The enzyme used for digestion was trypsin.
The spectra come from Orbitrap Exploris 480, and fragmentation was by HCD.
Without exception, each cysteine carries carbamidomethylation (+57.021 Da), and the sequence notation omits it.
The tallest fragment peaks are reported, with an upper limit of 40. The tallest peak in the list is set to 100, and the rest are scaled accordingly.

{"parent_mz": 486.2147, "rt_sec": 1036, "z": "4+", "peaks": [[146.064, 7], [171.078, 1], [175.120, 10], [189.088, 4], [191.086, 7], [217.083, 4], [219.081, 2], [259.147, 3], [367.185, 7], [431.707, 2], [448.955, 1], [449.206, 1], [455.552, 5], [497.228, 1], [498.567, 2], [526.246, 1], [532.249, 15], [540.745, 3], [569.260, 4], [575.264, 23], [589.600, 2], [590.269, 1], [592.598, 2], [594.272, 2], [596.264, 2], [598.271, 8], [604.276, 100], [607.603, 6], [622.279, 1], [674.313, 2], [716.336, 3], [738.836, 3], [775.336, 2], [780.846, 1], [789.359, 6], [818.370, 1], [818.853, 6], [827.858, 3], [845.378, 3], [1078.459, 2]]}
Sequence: MSETERQSMESERADR (almost certain)
Precursor mass error: -1.0 ppm | Share of listed intensity explained: 79% | Backbone bonds with an ion: 11 of 15 | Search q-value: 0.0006
Peaks accounted for:
y1 +R: 175.120
y4(2+) +RAD: 259.147
y6(2+) +SE: 367.185
y7(2+) +E: 431.707
y8(2+) +M: 497.228
y9(2+) +S: 540.745
y11(3+) +RQ: 455.552
y12(3+) +E: 498.567
y13(3+) +T: 532.249
y14(3+) +E: 575.264
y15(3+) +S: 604.276
b2 +MS: 219.081
y6-NH3: 716.336
y7-NH3: 845.378
y10-NH3(2+): 596.264
y11-NH3(2+): 674.313
y12-NH3(2+): 738.836
y13-NH3(2+): 789.359
a2: 191.086
internal SE-CO: 189.088
internal SE: 217.083